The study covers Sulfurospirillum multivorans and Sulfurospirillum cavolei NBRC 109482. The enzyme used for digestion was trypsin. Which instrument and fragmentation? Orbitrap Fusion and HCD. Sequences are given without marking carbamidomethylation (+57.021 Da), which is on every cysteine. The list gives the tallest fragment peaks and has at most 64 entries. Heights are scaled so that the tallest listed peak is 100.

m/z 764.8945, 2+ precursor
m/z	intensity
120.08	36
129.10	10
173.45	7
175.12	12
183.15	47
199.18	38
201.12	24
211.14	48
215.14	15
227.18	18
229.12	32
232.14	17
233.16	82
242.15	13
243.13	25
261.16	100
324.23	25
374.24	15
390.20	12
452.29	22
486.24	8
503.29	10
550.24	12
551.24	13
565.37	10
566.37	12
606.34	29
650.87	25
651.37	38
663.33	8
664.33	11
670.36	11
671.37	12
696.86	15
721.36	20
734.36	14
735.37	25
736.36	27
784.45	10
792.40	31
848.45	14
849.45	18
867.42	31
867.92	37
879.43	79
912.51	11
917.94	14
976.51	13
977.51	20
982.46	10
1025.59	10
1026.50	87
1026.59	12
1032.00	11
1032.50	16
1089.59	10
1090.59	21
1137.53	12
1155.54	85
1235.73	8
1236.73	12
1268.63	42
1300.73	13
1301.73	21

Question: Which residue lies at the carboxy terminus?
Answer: Residue: arginine (R).

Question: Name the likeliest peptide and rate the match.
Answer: FLIEFSADNFLGR (0.99)

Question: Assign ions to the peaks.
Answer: {"y1": 175.12, "y2": 232.14, "y5": 606.34, "y6": 721.36, "y7": 792.40, "y8": 879.43, "y9": 1026.50, "y10": 1155.54, "y11": 1268.63, "b2": 261.16, "b3": 374.24, "b4": 503.29, "y10-H2O": 1137.53, "a2": 233.16, "LI-CO internal": 199.18, "IE-CO internal": 215.14, "LI internal": 227.18, "IE internal": 243.13, "IEF internal": 390.20, "immonium F": 120.08}

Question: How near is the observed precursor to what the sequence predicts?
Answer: The calculated m/z comes out at 764.8934, for an error of +1.5 ppm.